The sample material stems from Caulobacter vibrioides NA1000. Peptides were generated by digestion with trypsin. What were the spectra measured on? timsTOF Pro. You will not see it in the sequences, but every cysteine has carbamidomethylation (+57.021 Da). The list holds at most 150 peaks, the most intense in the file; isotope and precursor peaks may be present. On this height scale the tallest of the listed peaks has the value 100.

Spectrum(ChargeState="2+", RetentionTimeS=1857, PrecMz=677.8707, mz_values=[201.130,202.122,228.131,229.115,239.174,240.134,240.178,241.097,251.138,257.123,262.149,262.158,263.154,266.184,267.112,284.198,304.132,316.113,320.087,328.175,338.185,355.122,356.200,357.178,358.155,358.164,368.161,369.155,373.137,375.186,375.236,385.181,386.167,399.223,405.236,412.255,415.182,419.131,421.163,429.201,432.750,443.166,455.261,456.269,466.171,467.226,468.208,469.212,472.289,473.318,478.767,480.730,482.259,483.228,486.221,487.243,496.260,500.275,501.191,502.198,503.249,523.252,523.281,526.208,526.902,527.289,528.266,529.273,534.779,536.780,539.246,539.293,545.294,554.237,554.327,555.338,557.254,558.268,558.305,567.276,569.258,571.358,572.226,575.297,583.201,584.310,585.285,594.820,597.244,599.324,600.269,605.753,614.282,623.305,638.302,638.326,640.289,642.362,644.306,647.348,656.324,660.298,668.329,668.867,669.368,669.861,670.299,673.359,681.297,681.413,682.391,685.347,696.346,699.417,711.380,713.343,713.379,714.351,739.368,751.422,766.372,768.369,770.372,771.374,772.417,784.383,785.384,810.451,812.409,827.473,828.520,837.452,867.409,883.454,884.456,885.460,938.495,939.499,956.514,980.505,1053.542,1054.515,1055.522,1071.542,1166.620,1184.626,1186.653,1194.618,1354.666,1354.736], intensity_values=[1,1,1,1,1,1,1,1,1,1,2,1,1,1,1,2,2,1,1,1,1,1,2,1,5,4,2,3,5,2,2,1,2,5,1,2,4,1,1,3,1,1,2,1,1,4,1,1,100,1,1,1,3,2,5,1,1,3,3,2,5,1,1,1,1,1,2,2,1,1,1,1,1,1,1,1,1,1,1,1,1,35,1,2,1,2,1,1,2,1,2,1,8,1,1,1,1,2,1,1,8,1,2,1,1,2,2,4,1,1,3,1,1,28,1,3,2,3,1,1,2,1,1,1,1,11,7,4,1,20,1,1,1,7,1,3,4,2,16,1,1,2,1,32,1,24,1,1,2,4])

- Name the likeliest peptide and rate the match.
  #1 AVLDEQQVPLSR (prob. 99%)

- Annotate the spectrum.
  472.289 y_4; 571.358 y_5; 1071.542 y_9; 699.417 y_6; 1184.626 y_10; 827.473 y_7; 956.514 y_8; 784.383 b_7; 656.324 b_6; 883.454 b_8; 785.384 b_7 M+1; 399.223 b_4; 486.221 int(LDEQ); 373.137 int(DEQ); 1354.736 prec; 810.451 y_7-NH3; 938.495 y_8-H2O; 682.391 y_6-NH3; 500.275 a_5; 501.191 int(DEQQ); 284.198 b_3; 939.499 y_8-H2O M+1; 766.372 b_7-H2O; 528.266 b_5; 1054.515 y_9-NH3; 584.310 y_10-NH3 2+; 375.236 y_3; 455.261 y_4-NH3; 386.167 int(EQQ); 262.149 y_2; 502.198 int(DEQQ) M+1; 669.368 prec-H2O 2+ M+1; 1053.542 y_9-H2O; 257.123 int(QQ); 668.867 prec-H2O 2+; 1055.522 y_9-NH3 M+1; 266.184 b_3-H2O; 554.327 y_5-NH3; 884.456 b_8 M+1; 1166.620 y_10-H2O; 478.767 y_8 2+; 980.505 b_9; 355.122 int(DEQ-H2O); 405.236 y_7-H2O 2+

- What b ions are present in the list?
  b3, b4, b5, b6, b7, b8 and b9.

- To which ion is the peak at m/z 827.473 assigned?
  Peak m/z 827.473 -> y_7: the last 7 residues (QQVPLSR), charge 1+.